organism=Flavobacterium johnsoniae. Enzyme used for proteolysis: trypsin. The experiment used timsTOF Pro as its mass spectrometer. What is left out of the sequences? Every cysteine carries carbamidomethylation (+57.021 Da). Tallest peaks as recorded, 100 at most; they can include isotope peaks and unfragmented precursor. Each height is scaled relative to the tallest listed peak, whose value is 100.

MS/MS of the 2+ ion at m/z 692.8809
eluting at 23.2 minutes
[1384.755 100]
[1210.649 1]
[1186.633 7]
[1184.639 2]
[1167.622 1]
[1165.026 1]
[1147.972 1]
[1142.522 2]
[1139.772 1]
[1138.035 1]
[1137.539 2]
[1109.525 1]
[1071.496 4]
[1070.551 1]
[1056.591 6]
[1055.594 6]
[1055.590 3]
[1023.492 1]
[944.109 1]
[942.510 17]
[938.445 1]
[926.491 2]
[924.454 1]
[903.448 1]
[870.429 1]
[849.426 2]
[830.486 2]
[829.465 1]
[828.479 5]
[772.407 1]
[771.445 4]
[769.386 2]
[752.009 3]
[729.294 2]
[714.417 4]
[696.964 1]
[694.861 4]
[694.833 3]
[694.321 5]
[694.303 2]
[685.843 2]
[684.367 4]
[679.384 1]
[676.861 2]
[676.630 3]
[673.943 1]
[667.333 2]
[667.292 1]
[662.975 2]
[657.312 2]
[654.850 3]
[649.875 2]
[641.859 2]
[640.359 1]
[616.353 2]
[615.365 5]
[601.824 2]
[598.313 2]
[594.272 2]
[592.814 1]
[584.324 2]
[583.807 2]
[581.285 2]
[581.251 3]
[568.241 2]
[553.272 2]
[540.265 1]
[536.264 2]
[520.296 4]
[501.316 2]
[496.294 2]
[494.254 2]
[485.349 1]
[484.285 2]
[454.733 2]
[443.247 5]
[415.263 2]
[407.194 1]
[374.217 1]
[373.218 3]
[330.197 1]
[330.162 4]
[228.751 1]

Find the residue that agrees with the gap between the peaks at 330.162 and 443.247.
The peaks are 113.085 apart, matching leucine or isoleucine (L/I) with residue mass 113.084.

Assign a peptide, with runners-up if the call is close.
{"SIELNGGVNKPTR": "almost certain"}

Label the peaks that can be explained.
373.218 y3, 501.316 y4, 615.365 y5, 714.417 y6, 771.445 y7, 828.479 y8, 942.510 y9, 1055.594 y10, 1184.639 y11, 592.814 y11(2+), 330.162 b3, 443.247 b4, 1210.649 b12, 484.285 y4-NH3, 1167.622 y11-NH3, 583.807 y11-H2O(2+), 640.359 y12-H2O(2+), 540.265 b5-NH3, 684.367 p-NH3(2+), 1384.755 p, 1056.591 y10 isotope

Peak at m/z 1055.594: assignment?
The ion observed at m/z 1055.594 is y10. It represents the last 10 residues (LNGGVNKPTR), charge 1+.

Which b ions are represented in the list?
b3, b4 and b12.

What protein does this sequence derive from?
OmpA-OmpF porin, OOP family (SAMN05444388_104169, A0A1M6V170), residues 40 to 52; the same sequence is also encoded elsewhere (other genes: 1).